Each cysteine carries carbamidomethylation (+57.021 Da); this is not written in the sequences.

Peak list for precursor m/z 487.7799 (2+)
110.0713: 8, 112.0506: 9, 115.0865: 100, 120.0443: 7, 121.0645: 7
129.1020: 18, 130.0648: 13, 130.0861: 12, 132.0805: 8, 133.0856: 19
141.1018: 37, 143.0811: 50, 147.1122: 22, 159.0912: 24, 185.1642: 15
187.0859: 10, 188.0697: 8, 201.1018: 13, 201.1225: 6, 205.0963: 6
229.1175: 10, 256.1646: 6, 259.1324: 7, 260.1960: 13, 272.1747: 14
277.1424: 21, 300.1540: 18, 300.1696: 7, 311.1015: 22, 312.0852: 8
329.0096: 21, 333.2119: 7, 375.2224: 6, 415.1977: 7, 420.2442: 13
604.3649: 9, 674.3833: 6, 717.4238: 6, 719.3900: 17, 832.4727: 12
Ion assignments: 147.1122 is y1 +K | 333.2119 is y3 +SV | 420.2442 is y4 +S | 604.3649 is y6 +AL | 719.3900 is y7 +D | 832.4727 is y8 +L | 143.0811 is b1 +[Carbamyl]-V | 256.1646 is b2 +L | 129.1020 is y1-H2O | 130.0861 is y1-NH3 | 115.0865 is a1 | 300.1540 is int LDA
Best hit: [Carbamyl]-VLDALSSVK
Probability: 0.85
Alternatives: none found
Modifications: carbamylation on the N-terminus | Formula: C42H75N11O15 | Mass error: +0.9 ppm | Explained intensity: 46% | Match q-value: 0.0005 | Source protein: Carbonic anhydrase 1 (Ca1, B0BNN3) | Taxon: Rattus norvegicus | Precursor neutral mass: 973.545 Da

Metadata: Source species: Rattus norvegicus. Conditions of this sample: method: nanoLC-MS/MS, data-dependent acquisition, label-free. Cleaved with trypsin.